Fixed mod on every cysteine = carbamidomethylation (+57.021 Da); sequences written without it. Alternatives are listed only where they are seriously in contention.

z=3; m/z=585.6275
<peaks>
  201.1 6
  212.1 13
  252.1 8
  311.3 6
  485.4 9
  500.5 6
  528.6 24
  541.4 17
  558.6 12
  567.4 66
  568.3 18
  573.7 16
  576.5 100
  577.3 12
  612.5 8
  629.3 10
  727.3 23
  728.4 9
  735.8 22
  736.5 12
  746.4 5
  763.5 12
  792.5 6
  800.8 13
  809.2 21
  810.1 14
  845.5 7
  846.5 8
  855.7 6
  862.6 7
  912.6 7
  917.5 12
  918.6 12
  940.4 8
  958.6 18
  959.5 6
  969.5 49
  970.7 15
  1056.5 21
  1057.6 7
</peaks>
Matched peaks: 763.5 is y6, 862.6 is y7, 735.8 is y13²⁺, 809.2 is y14²⁺, 629.3 is b6, 792.5 is b7, 252.1 is y2-H2O, 746.4 is y6-NH3, 845.5 is y7-NH3
Possible sequences:
* HFGSTVYTVNDK(+8.01)QDK(+8.01) (0.99)
PTMs: a heavy SILAC label on K12 and a heavy SILAC label on K15; Precursor mass error: +0.0 ppm; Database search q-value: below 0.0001; Protein: Uncharacterized protein (NWMN_2434, A0A0H3KAH3); Residues: 83-97

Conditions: Taxonomy: Staphylococcus aureus subsp. aureus str. Newman. Conditions of this sample: strain: Newman; material: cells; medium: chemically defined medium without methionine; treatment: methionine addition after methionine deprivation; dose: 10 mM methionine. Enzyme: trypsin. MS2 resolution: low (0.5 m/z tolerance).